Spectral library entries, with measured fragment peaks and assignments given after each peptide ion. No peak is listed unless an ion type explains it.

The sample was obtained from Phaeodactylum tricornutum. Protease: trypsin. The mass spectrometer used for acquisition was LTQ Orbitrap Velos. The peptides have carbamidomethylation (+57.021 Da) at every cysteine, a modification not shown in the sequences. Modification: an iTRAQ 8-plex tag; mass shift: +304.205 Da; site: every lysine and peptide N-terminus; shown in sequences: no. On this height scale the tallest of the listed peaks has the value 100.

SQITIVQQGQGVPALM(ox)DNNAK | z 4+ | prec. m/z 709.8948
[1293.674,34] y9
[1229.682,9] y9-CH4SO
[1202.709,7] b8
[1074.645,20] b7
[1012.502,12] y6
[946.585,46] b6
[865.464,19] y5
[847.517,62] b5
[829.513,7] b5-H2O
[750.436,9] y4
[734.432,40] b4
[716.421,17] b4-H2O
[647.341,100] y9²⁺
[638.828,24] y9-NH3²⁺
[636.393,11] y3
[633.385,20] b3
[615.340,14] y9-CH4SO²⁺
[544.246,9] internal PALM(ox)D
[522.352,24] y2
[520.301,13] b2
[451.315,46] y1
[429.217,6] internal PALM(ox)
[356.194,6] internal VQQ
[342.177,7] internal GQGV
[314.144,7] internal QQG
[257.124,10] internal QQ
[243.109,9] internal GQG
[228.135,11] internal VQ
[186.087,8] internal QG
[169.097,6] internal PA
[157.097,6] internal GV
[101.071,13] imm. Q
Reliability: high, 99%

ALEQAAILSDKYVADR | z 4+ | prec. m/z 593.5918
[1001.586,9] b7
[888.506,37] b6
[877.492,14] y13²⁺
[871.484,3] b6-NH3
[868.981,8] y13-NH3²⁺
[817.468,22] b5
[813.461,43] y12²⁺
[777.941,74] y11²⁺
[746.431,34] b4
[742.424,70] y10²⁺
[685.881,100] y9²⁺
[676.875,4] y9-H2O²⁺
[629.339,88] y8²⁺
[623.315,12] y5
[618.373,47] b3
[585.824,18] y7²⁺
[528.310,18] y6²⁺
[489.331,52] b2
[461.339,3] a2
[460.253,7] y4
[376.247,44] b1
[371.192,4] internal LEQ
[361.183,9] y3
[258.109,8] internal EQ
[243.133,6] internal LE
[240.098,7] internal EQ-H2O
[200.103,3] internal QA
[185.129,3] internal AI
[175.119,16] y1
[157.134,7] internal AI-CO
[102.055,13] imm. E
[101.071,11] imm. Q
Reliability: high, 99%

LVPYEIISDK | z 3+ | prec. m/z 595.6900
[1019.604,56] b6
[906.519,88] b5
[879.535,10] y5
[777.479,7] b4
[766.464,32] y4
[653.375,100] y3
[635.358,8] y3-H2O
[634.858,4] y8²⁺
[566.342,30] y2
[517.362,56] b2
[503.247,5] internal PYEI
[451.314,56] y1
[390.166,24] internal PYE
[383.734,9] y4²⁺
[305.209,8] whole tag
[102.055,4] imm. E
Reliability: high, 99%

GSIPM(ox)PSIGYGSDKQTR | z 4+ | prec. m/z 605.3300
[1315.688,2] y9
[1095.602,2] y7
[928.979,4] y14²⁺
[896.981,2] y14-CH4SO²⁺
[880.443,3] y13²⁺
[836.525,3] y4
[806.932,100] y12²⁺
[806.435,20] b5
[797.926,6] y12-H2O²⁺
[758.404,11] y11²⁺
[742.436,3] b5-CH4SO
[714.889,20] y10²⁺
[658.347,43] y9²⁺
[629.835,6] y8²⁺
[619.652,29] y14³⁺
[589.576,20] precursor-CH4SO⁴⁺ M+1
[589.326,16] precursor-CH4SO⁴⁺
[587.304,2] y13³⁺
[562.346,67] b3
[548.302,4] y7²⁺
[544.337,10] b3-H2O
[538.290,10] y12³⁺
[534.350,11] a3
[449.262,25] b2
[431.253,7] b2-H2O
[418.766,4] y4²⁺
[362.234,2] b1
[305.209,4] whole tag
[245.095,41] internal PM(ox)
[217.100,3] internal PM(ox)-CO
[185.092,3] internal PS
[175.119,2] y1
[157.097,4] internal PS-CO
[136.076,3] imm. Y
Reliability: high, 99%

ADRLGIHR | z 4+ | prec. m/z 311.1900
[595.369,9] y5
[482.282,16] y4
[465.784,14] b6²⁺
[433.751,100] y7²⁺
[409.244,75] b5²⁺
[376.239,38] y6²⁺
[324.191,11] b3²⁺
[294.166,8] y2-H2O
[251.162,8] y6³⁺
[175.119,55] y1
[156.592,32] y2²⁺
[110.071,16] imm. H
Reliability: high, 99%